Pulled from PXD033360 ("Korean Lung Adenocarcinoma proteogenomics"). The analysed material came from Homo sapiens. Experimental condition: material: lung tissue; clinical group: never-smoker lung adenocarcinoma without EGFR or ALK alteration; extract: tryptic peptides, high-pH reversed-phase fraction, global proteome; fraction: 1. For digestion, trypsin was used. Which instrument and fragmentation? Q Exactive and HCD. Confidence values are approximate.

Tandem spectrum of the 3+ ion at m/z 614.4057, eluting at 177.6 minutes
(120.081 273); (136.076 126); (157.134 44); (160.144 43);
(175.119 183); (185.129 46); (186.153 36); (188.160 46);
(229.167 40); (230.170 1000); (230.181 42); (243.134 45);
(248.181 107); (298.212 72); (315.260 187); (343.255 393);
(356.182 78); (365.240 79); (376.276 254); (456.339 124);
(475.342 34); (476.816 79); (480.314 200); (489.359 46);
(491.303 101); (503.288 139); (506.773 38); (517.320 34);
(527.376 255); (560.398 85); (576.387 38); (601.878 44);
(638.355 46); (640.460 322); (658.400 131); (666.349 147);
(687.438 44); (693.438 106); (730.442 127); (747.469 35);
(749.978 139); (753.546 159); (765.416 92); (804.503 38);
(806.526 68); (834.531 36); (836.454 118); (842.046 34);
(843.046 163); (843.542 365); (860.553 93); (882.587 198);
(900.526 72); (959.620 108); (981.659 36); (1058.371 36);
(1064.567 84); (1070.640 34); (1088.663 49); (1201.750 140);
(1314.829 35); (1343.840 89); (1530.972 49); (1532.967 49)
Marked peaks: 175.119 = y1 +R, 747.469 = y4 +SQK[TMT6plex], 860.553 = y5 +L, 959.620 = y6 +V, 480.314 = y6++, 1088.663 = y7 +E, 1201.750 = y8 +L, 1314.829 = y9 +L, 693.438 = y10++ +A, 749.978 = y11++ +I, 343.255 = b1 +[TMT6plex]-L, 456.339 = b2 +I, 527.376 = b3 +A, 640.460 = b4 +L, 753.546 = b5 +L, 882.587 = b6 +E, 981.659 = b7 +V, 730.442 = y4-NH3, 315.260 = a1, 298.212 = IAL internal, 230.170 = cleaved tag
Plausible peptides: {"[TMT6plex]-LIALLEVLSQK[TMT6plex]R": "99%"}
Modifications: a TMT 6/10/11-plex tag on the N-terminus and a TMT 6/10/11-plex tag on K11 | Theoretical neutral mass: 1840.1915 Da | Share of listed intensity explained: 52% | Backbone bonds with an ion: 9 of 11 | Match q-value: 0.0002 | Measured neutral mass: 1840.195 Da | Order not fixed by the main ion series: S9-K11